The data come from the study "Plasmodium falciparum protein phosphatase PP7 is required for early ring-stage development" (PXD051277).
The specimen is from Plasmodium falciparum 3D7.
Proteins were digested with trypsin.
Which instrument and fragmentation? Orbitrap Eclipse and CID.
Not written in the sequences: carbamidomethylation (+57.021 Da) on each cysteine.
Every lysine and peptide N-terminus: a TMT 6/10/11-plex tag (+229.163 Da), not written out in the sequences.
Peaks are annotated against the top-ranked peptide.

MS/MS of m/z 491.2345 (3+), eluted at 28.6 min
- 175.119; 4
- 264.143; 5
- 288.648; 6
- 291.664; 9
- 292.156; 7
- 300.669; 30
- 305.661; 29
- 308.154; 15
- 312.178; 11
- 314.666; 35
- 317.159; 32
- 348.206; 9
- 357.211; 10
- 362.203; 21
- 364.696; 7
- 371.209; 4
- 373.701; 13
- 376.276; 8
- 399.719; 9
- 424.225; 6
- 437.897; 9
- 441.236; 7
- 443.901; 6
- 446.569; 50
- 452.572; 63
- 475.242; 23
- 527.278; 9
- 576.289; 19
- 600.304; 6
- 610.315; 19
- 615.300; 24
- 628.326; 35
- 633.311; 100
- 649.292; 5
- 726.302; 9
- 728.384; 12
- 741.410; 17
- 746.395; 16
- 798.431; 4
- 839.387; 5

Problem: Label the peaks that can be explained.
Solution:
* 175.119 = y1 +R
* 312.178 = y2 +H
* 475.242 = y3 +Y
* 576.289 = y4 +T
* 288.648 = y4++
* 633.311 = y5 +G
* 317.159 = y5++
* 746.395 = y6 +L
* 373.701 = y6++
* 424.225 = y7++ +T
* 726.302 = b4
* 839.387 = b5 +L
* 649.292 = b9++
* 615.300 = y5-H2O
* 308.154 = y5-H2O++
* 728.384 = y6-H2O
* 364.696 = y6-H2O++
* 527.278 = b3-H3PO4
* 628.326 = b4-H3PO4
* 741.410 = b5-H3PO4
* 798.431 = b6-H3PO4
* 600.304 = b9-H3PO4++

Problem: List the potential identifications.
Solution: NNS(+79.97)TLGTYHR, probability 95%

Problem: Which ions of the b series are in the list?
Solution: b4, b5 and b9.

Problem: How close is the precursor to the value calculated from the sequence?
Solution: That is an error of -0.2 ppm, since the calculated m/z is 491.2346.

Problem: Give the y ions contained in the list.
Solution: y1, y2, y3, y4, y5, y6 and y7.